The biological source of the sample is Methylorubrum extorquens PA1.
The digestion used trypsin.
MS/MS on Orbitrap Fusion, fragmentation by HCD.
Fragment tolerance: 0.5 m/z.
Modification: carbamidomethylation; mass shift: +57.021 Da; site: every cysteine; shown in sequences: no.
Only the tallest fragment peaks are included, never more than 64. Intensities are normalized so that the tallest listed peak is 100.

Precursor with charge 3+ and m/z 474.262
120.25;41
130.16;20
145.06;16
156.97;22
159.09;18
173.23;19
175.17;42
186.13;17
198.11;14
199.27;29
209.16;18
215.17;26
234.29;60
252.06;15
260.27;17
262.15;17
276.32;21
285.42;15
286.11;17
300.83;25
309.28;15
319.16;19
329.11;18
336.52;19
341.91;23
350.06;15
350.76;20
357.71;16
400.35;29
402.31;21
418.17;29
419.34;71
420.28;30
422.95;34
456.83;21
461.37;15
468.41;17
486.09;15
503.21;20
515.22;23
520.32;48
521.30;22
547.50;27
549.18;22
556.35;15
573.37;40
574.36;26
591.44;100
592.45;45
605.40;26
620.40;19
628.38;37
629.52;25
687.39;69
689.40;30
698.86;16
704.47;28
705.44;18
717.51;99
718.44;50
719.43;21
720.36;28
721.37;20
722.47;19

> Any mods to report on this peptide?
No modifications to list.

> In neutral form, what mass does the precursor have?
M = (m/z − 1.00728) × 3 = 1419.764 Da.

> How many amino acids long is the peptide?
The peptide has 13 residues.

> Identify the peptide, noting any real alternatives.
LRGSMTALATPFR, very strong, 99%

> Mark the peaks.
120.25 is immonium F; 175.17 is y1; 309.28 is b3-H2O; 402.31 is y3-NH3; 419.34 is y3; 520.32 is y4; 521.30 is y4 iso1; 591.44 is y5; 592.45 is y5 iso1; 704.47 is y6; 717.51 is b7; 718.44 is b7 iso1

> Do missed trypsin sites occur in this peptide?
After R2; 1 in total.

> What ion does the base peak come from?
It is y5 at m/z 591.44: the last 5 residues (ATPFR), charge 1+.

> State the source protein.
4-hydroxy-tetrahydrodipicolinate synthase (dapA, A0AAX3WB87), residues 8 to 20.